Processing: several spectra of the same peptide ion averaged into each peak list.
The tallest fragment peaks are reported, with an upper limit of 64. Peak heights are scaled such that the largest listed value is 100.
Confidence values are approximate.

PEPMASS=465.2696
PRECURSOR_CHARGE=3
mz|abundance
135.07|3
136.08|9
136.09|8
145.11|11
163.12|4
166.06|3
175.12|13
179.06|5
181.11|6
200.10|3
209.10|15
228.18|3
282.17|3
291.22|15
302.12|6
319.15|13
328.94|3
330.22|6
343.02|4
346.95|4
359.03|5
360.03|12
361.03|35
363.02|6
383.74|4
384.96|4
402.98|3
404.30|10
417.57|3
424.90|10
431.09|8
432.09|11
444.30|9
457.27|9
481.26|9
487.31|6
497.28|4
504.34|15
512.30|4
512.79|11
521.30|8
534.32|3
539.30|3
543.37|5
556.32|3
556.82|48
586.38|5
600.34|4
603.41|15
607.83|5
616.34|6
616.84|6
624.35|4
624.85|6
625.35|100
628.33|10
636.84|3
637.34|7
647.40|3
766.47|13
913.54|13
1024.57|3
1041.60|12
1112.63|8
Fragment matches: 175.12 = y1 +R; 504.34 = y3 +GK(+144.10); 603.41 = y4 +V; 766.47 = y5 +Y; 383.74 = y5++; 913.54 = y6 +F; 457.27 = y6++; 1041.60 = y7 +Q; 521.30 = y7++; 1112.63 = y8 +A; 556.82 = y8++; 282.17 = b1 +(+144.10)-H; 481.26 = b3 +AQ; 628.33 = b4 +F; 487.31 = y3-NH3; 586.38 = y4-NH3; 1024.57 = y7-NH3; 512.79 = y7-NH3++; 600.34 = a4; 136.08 = imm Y; 145.11 = intact tag
Proposed peptide: (+144.10)-HAQFYVGK(+144.10)R [firm]
Mods: an iTRAQ 4-plex tag on the N-terminus and an iTRAQ 4-plex tag on K8; Calculated mass: 1392.7870 Da; Intensity explained: 38%; Cleavages seen: 7 of 8; Stretches of unproven order: G7-K8

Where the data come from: The sample analysed here came from Plasmodium falciparum. Fragmentation: HCD.